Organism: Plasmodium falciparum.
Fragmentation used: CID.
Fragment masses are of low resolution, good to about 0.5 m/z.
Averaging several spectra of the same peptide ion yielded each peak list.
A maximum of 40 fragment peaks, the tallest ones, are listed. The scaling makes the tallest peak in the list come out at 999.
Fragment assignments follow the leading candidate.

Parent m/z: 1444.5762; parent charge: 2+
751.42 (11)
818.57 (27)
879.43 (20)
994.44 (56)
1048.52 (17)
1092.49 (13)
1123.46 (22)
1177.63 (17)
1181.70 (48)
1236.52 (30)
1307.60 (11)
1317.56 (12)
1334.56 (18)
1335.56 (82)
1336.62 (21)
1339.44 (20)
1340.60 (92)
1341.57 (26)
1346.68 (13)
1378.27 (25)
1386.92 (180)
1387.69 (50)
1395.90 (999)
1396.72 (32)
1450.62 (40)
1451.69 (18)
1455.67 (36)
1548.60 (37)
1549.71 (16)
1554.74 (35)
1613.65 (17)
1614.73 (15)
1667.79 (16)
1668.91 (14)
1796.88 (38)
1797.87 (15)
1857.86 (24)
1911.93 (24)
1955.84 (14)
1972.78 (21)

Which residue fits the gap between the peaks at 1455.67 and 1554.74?
A gap of 99.07 fits valine (V), residue mass 99.07.

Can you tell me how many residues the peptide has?
Number of residues: 24.

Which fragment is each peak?
818.57 = y7, 1048.52 = y9, 1177.63 = y10, 1340.60 = y11, 1455.67 = y12, 1554.74 = y13, 1796.88 = y15, 1911.93 = y16, 1181.70 = y20++, 1334.56 = b11, 1548.60 = b13, 1955.84 = b16, 751.42 = b7-H3PO4, 879.43 = b8-H3PO4, 994.44 = b9-H3PO4, 1123.46 = b10-H3PO4, 1236.52 = b11-H3PO4, 1317.56 = b11-NH3, 1335.56 = b12-H3PO4, 1450.62 = b13-H3PO4, 1613.65 = b14-H3PO4, 1857.86 = b16-H3PO4, 1972.78 = b17-H3PO4, 1395.90 = prec-H3PO4++, 1336.62 = b12-H3PO4 M+1, 1341.57 = y11 M+1, 1451.69 = b13-H3PO4 M+1, 1549.71 = b13 M+1, 1614.73 = b14-H3PO4 M+1, 1797.87 = y15 M+1

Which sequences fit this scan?
1) [Acetyl]-AS[Phospho]MDHNAQDELVDYEDDENILDSK: firm, 99%